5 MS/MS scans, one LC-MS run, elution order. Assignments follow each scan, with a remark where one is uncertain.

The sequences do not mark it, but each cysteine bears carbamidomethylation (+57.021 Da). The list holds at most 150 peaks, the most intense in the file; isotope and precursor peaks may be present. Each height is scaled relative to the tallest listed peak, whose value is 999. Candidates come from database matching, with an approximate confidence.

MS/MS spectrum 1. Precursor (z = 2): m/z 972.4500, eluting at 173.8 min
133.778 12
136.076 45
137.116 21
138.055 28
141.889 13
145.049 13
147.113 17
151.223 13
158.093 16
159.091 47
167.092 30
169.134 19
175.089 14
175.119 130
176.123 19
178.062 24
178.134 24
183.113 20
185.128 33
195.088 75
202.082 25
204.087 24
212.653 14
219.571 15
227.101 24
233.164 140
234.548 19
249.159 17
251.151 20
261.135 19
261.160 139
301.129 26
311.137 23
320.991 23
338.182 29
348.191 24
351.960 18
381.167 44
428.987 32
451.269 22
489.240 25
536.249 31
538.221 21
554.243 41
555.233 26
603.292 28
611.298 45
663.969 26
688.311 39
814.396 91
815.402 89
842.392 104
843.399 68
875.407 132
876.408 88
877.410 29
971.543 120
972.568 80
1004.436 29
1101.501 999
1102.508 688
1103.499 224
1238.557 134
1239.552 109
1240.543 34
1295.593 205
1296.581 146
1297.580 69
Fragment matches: y1 +R at 175.119 | y2 +Y at 338.182 | y3 +L at 451.269 | y4 +C at 611.298 | y6 +YT at 875.407 | y7 +E at 1004.436 | y8 +P at 1101.501 | y9 +H at 1238.557 | y10 +G at 1295.593 | b2 +IF at 261.160 | b3 +S at 348.191 | b7 at 842.392 | y1-NH3 at 158.093 | b6-NH3 at 688.311 | a2 at 233.164 | a7 at 814.396 | int. GH-CO at 167.092 | int. GH at 195.088 | int. SN at 202.082 | int. PE at 227.101 | int. NW at 301.129 | int. WGH at 381.167 | Imm-Y at 136.076 | Imm-W at 159.091 | y1 M+1 at 176.123 | a7 M+1 at 815.402 | b7 M+1 at 843.399 | y6 M+1 at 876.408 | y6 M+2 at 877.410 | y8 M+1 at 1102.508 | y9 M+1 at 1239.552
Top hit: IFSNWGHPEYTCLYR at M+1 (0.90)
Mods: only the fixed ones; Intensity explained: 73%; Species: Homo sapiens

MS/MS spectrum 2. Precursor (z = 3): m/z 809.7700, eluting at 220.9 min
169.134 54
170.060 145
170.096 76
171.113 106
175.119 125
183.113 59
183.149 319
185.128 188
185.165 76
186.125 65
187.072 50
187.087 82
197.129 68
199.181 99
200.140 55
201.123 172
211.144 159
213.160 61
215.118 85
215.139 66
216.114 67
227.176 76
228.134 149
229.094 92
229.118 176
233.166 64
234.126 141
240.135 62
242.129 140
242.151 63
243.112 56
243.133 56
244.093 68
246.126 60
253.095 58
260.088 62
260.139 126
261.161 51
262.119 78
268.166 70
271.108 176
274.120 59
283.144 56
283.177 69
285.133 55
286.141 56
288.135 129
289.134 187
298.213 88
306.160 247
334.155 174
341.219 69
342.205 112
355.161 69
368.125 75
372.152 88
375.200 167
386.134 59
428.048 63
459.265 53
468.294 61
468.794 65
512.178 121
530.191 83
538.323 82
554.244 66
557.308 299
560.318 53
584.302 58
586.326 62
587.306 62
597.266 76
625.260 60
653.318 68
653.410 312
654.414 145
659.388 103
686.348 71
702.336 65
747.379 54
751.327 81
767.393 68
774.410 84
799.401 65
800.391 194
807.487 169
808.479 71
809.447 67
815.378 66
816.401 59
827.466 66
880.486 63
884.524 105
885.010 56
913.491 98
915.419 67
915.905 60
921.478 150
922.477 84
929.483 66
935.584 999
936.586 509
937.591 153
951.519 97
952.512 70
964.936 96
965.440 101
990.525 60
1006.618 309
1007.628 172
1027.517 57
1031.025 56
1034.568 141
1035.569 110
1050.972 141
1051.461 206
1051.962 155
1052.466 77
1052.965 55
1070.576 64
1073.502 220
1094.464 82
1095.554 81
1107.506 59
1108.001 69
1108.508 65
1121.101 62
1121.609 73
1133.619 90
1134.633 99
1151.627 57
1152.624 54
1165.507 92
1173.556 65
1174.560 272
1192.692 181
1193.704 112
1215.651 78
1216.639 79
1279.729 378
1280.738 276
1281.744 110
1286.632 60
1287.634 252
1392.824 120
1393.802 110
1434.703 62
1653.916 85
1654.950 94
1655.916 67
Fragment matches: y6 at 653.410 | y9 +PGK at 935.584 | y9^2 at 468.294 | y10 +A at 1006.618 | y11 +W at 1192.692 | y12 +S at 1279.729 | y13 +I at 1392.824 | y15 +NF at 1653.916 | y15^2 at 827.466 | b2 +WT at 288.135 | y2-H2O at 186.125 | a2 at 260.139 | int. DGS at 260.088 | int. PGK at 283.177 | int. IIN at 341.219 | y9^2 M+1 at 468.794 | y6 M+1 at 654.414 | y9 M+1 at 936.586 | y9 M+2 at 937.591 | y10 M+1 at 1007.628 | y11 M+1 at 1193.704 | y12 M+1 at 1280.738 | y12 M+2 at 1281.744
Top hit: WTDGSIINFISWAPGKPRPVGK at M+1 (0.85)
Mods: none; Intensity explained: 27%; Species: Homo sapiens

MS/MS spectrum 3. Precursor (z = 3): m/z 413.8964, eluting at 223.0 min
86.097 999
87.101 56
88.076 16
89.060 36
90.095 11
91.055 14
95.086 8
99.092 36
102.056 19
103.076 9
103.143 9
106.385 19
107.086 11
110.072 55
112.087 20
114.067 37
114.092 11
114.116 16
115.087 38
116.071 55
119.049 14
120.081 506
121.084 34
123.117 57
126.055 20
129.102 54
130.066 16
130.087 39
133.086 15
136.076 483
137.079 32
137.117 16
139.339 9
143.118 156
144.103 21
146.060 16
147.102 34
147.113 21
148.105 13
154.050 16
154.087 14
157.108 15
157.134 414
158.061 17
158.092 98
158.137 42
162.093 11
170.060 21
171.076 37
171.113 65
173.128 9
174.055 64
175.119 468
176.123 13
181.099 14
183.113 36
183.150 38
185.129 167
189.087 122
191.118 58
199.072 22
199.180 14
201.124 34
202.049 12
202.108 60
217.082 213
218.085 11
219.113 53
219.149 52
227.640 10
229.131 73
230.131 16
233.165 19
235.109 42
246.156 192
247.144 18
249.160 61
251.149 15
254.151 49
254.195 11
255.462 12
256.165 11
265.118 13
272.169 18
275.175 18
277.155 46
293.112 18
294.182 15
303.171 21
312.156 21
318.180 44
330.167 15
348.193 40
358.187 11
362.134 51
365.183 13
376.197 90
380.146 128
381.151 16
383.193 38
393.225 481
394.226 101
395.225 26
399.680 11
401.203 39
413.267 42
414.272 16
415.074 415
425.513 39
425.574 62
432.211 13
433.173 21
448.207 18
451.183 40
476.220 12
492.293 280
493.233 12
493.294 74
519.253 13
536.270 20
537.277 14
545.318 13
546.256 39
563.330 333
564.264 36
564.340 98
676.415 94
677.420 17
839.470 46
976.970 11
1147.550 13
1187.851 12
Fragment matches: y1 +R at 175.119 | y2 +A at 246.156 | y3 +F at 393.225 | y4 +V at 492.293 | y5 +A at 563.330 | y6 +L at 676.415 | b2 +AL at 185.129 | b4 +SE at 401.203 | b5 +Y at 564.264 | y1-H2O at 157.108 | y1-NH3 at 158.092 | y2-NH3 at 229.131 | y3-NH3 at 376.197 | b3-H2O at 254.151 | b4-H2O at 383.193 | b5-H2O at 546.256 | a2 at 157.134 | a5 at 536.270 | int. AV-CO at 143.118 | int. AV at 171.113 | int. LS-CO at 173.128 | int. LS-H2O at 183.113 | int. SE-CO at 189.087 | int. FA-CO at 191.118 | int. SE-H2O at 199.072 | int. LS at 201.124 | int. SE at 217.082 | int. FA at 219.113 | int. VF-CO at 219.149 | int. VF at 247.144 | int. YL-CO at 249.160 | int. EY-CO at 265.118 | int. YL at 277.155 | int. EY at 293.112 | int. LSE-H2O at 312.156 | int. AVF at 318.180 | int. LSE at 330.167 | int. YLA at 348.193 | int. SEY-H2O at 362.134 | int. SEY at 380.146 | int. LSEY at 493.233 | Imm-L/I at 86.097 | Imm-E at 102.056 | Imm-R-NH3 at 112.087 | Imm-F at 120.081 | Imm-Y at 136.076 | Imm-L/I M+1 at 87.101 | Imm-F M+1 at 121.084 | Imm-Y M+1 at 137.079 | a2 M+1 at 158.137 | y1 M+1 at 176.123 | int. SE M+1 at 218.085 | int. SEY M+1 at 381.151 | y3 M+1 at 394.226 | y4 M+1 at 493.294 | a5 M+1 at 537.277 | y6 M+1 at 677.420
Top hit: ALSEYLAVFAR (0.99)
Mods: none; Mass error: +1.2 ppm; Intensity explained: 75%; Species: Homo sapiens

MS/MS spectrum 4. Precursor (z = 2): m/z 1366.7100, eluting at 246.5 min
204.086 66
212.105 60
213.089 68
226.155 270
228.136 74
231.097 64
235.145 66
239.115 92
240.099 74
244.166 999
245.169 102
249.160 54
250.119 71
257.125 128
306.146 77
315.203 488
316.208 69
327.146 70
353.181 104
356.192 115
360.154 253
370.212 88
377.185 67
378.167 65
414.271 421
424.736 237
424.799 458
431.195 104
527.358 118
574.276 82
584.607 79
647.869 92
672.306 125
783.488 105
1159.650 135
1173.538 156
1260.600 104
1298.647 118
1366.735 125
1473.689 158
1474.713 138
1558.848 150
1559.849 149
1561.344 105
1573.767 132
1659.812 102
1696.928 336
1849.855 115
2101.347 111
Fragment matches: y2 +PK at 244.166 | y3 +A at 315.203 | y4 +V at 414.271 | y5 +I at 527.358 | y7 +QQ at 783.488 | y10 +NYV at 1159.650 | y14 at 1558.848 | b2 +ET at 231.097 | b3 +F at 378.167 | b11 at 1173.538 | b12 +S at 1260.600 | b14 +NV at 1473.689 | b17 +VNY at 1849.855 | y2-H2O at 226.155 | b2-H2O at 213.089 | b3-H2O at 360.154 | b4-H2O at 431.195 | int. VQ at 228.136 | int. QQ at 257.125 | int. FAS at 306.146 | int. VQQ at 356.192 | int. VNY at 377.185 | y2 M+1 at 245.169 | y3 M+1 at 316.208 | y14 M+1 at 1559.849
Top hit: ETFASTASQLHSNVVNYVQQIVAPK at M+1 (0.90)
Mods: none; Intensity explained: 60%; Species: Homo sapiens

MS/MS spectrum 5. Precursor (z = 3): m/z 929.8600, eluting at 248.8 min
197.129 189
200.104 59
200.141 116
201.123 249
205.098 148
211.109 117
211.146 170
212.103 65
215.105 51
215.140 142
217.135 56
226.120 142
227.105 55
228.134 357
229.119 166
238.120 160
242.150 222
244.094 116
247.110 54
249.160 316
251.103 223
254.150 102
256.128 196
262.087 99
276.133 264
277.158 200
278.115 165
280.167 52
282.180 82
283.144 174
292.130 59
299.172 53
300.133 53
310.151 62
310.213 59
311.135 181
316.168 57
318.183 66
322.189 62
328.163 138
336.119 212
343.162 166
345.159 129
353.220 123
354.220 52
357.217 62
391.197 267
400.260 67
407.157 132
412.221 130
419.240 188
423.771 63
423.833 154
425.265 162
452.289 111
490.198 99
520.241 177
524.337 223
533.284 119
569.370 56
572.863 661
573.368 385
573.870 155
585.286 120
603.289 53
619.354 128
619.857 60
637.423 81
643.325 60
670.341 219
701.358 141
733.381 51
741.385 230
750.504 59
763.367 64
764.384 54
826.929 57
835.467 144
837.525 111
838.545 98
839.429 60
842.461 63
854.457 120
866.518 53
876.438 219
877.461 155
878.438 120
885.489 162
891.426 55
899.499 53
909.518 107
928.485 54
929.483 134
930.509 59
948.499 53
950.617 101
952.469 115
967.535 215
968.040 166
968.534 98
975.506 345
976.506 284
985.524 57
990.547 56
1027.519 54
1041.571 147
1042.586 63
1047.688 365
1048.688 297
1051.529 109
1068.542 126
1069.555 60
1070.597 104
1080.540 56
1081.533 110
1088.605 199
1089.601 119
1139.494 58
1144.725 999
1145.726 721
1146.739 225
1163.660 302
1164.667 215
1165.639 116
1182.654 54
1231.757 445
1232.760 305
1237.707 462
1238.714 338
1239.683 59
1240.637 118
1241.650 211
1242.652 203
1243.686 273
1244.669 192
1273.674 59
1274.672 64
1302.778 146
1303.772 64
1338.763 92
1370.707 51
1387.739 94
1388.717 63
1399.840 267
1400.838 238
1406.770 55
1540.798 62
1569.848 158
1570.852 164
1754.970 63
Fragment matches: y3 +LHR at 425.265 | y4 +V at 524.337 | y5 +L at 637.423 | y6 +L at 750.504 | y7 +S at 837.525 | y8 +L at 950.617 | y9 +P at 1047.688 | y10 +P at 1144.725 | y10^2 at 572.863 | y11 +S at 1231.757 | y12 +A at 1302.778 | y13 +P at 1399.840 | b3 +DYG at 336.119 | b4 +A at 407.157 | b5 +L at 520.241 | b7 +KD at 763.367 | b8 +I at 876.438 | b9 +V at 975.506 | b10 +I at 1088.605 | b12 +NA at 1273.674 | b13 +N at 1387.739 | b10-H2O at 1070.597 | b13-NH3 at 1370.707 | a2 at 251.103 | int. PAS-H2O at 238.120 | int. GAL at 242.150 | int. PAS at 256.128 | int. YGA at 292.130 | int. INA at 299.172 | int. NAN at 300.133 | y10^2 M+1 at 573.368 | y10^2 M+2 at 573.870 | b9 M+1 at 976.506 | y9 M+1 at 1048.688 | b10 M+1 at 1089.601 | y10 M+1 at 1145.726 | y10 M+2 at 1146.739 | y11 M+1 at 1232.760 | b12 M+1 at 1274.672 | y12 M+1 at 1303.772 | y13 M+1 at 1400.838
Top hit: DYGALKDIVINANPASPPLSLLVLHR at M+1 (0.75) or DYGALKDIVIN[+0.9840]ANPASPPLSLLVLHR (0.15)
Species: Homo sapiens

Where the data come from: Source species: Homo sapiens. Recorded for this sample: material: eutopic endometrial stromal cells; clinical group: control (no endometriosis); method: SILAC spike-in standard, Q Exactive LC-MS/MS. enzyme=trypsin. MS/MS fragmentation: HCD.